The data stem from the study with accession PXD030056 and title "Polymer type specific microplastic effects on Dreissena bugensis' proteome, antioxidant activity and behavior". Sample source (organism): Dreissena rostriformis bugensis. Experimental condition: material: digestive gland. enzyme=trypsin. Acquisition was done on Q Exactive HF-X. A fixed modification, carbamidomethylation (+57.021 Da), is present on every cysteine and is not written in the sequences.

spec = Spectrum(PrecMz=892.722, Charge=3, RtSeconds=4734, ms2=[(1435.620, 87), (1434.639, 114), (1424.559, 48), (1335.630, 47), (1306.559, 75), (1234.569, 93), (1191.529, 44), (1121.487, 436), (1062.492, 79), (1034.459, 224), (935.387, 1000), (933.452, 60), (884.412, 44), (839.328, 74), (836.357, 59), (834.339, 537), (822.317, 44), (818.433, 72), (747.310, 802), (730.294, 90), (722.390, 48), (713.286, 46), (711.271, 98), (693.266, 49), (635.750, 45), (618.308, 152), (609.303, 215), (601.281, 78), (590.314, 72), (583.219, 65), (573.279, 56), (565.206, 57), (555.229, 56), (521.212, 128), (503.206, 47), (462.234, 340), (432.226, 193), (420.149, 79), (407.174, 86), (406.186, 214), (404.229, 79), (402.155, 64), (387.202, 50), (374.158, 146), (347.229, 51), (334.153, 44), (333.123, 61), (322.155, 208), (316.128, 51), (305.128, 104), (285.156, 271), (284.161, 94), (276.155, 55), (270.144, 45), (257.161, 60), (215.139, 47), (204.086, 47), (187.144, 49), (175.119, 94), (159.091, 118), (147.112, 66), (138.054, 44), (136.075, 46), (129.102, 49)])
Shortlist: unidentified
Neutral mass: 2675.144 Da